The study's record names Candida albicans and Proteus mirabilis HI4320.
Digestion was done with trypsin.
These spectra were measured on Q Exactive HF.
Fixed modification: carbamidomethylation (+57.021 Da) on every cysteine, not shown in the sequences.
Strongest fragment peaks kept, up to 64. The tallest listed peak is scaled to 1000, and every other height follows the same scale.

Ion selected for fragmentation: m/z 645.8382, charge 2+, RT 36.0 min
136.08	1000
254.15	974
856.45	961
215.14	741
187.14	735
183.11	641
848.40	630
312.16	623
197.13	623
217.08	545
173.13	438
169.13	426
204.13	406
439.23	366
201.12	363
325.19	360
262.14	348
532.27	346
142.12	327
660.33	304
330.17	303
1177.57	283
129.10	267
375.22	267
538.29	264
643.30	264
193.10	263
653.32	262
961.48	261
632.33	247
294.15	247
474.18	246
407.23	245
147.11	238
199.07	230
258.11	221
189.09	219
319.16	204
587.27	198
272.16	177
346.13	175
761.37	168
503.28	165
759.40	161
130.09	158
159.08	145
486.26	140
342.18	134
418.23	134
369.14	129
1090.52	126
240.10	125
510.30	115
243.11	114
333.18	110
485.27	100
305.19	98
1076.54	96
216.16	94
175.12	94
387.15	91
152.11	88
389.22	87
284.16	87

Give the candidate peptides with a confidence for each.
#1 ITGYPVQNVDGK [0.99]

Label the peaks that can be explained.
129.10 y(1)-18; 130.09 y(1)-17; 136.08 Imm-Y; 147.11 y(1); 159.08 int TG; 187.14 a(2); 197.13 b(2)-18; 204.13 y(2); 215.14 b(2); 243.11 int QN; 254.15 b(3)-18; 272.16 b(3); 319.16 y(3); 325.19 int PVQ; 342.18 int VQN; 418.23 y(4); 439.23 int PVQN; 532.27 b(5); 643.30 y(6)-17; 653.32 int PVQNVD; 660.33 y(6); 759.40 b(7); 856.45 y(8); 1076.54 y(10); 1177.57 y(11)
Probably co-isolated: ISELSEEQIDK (2+), giving 201.12 b(2); 262.14 y(2); 330.17 b(3); 375.22 y(3); 503.28 y(4); 632.33 y(5); 761.37 y(6); 848.40 y(7); 961.48 y(8); 1090.52 y(9)